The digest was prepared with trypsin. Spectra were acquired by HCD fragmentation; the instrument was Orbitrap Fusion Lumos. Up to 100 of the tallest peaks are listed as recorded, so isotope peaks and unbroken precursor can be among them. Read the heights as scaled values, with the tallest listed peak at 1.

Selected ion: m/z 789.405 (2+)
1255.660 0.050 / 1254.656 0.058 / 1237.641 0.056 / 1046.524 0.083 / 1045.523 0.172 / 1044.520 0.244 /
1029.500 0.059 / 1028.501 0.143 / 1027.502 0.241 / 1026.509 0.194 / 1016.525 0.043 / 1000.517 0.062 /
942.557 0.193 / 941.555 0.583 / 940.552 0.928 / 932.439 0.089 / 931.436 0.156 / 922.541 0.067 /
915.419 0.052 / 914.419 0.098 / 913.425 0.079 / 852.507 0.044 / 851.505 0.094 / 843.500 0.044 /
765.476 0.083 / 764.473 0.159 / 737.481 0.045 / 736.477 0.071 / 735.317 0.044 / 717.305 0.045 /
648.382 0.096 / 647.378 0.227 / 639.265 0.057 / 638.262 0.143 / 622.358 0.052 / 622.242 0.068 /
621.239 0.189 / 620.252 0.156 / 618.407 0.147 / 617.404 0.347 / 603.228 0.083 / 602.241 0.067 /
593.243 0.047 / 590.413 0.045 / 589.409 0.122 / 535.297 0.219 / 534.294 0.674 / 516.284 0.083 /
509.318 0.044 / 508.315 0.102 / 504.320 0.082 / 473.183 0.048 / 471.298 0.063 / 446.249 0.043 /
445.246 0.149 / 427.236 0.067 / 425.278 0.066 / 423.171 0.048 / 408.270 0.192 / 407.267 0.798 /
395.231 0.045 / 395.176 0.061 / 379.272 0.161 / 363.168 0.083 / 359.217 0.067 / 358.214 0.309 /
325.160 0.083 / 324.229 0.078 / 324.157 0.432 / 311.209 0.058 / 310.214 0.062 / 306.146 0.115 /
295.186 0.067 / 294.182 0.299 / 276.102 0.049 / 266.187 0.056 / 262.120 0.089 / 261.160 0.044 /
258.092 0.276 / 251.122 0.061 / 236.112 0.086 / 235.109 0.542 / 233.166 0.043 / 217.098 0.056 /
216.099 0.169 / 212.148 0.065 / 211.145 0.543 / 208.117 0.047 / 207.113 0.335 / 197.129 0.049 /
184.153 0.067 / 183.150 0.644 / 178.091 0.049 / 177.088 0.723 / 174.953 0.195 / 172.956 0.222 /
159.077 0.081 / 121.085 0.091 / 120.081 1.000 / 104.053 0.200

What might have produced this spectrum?
GSMFNTPPVLPIFSA (99%)

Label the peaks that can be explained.
immonium M (104.053); immonium F (120.081); immonium F isotope (121.085); y_2-H2O (159.077); y_2 (177.088); y_2 isotope (178.091); LP-CO internal (183.150); LP-CO internal isotope (184.153); PV internal (197.129); FS-CO internal (207.113); FS-CO internal isotope (208.117); LP internal (211.145); LP internal isotope (212.148); NT internal (216.099); FS-H2O internal (217.098); IF-CO internal (233.166); FS internal (235.109); FS internal isotope (236.112); b_3-H2O (258.092); IF internal (261.160); FN internal (262.120); b_3 (276.102); PPV internal (294.182); PPV internal isotope (295.186); y_3-H2O (306.146); PVL internal (310.214); y_3 (324.157); LPI internal (324.229); y_3 isotope (325.160); PIF internal (358.214); PIF internal isotope (359.217); FNT internal (363.168); a_4 (395.176); TPPV internal (395.231); PPVL internal (407.267); PPVL internal isotope (408.270); b_4 (423.171); PIFS internal (445.246); PIFS internal isotope (446.249); LPIF internal (471.298); PPVLP internal (504.320); y_5-H2O (516.284); y_5 (534.294); y_5 isotope (535.297); PPVLPI internal (617.404); PPVLPI internal isotope (618.407); b_6-H2O (620.252); b_6-NH3 (621.239); b_6-NH3 isotope (622.242); b_6 (638.262); b_6 isotope (639.265); y_6 (647.378); y_6 isotope (648.382); b_7-H2O (717.305); b_7 (735.317); y_8 (843.500); b_9-H2O (913.425); b_9-NH3 (914.419); b_9-NH3 isotope (915.419); y_9-H2O (922.541); b_9 (931.436); b_9 isotope (932.439); y_9 (940.552); y_9 isotope (941.555); y_9 2nd isotope (942.557); a_10 (1016.525); b_10-H2O (1026.509); b_10-NH3 (1027.502); b_10-NH3 isotope (1028.501); b_10-NH3 2nd isotope (1029.500); b_10 (1044.520); b_10 isotope (1045.523); b_10 2nd isotope (1046.524); b_12-NH3 (1237.641); b_12 (1254.656); b_12 isotope (1255.660)

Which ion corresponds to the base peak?
That peak, m/z 120.081, is immonium F: the immonium ion of phenylalanine.

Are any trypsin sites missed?
Missed sites: 0.

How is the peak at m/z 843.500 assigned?
m/z 843.500: y_8, the last 8 residues (PVLPIFSA), charge 1+.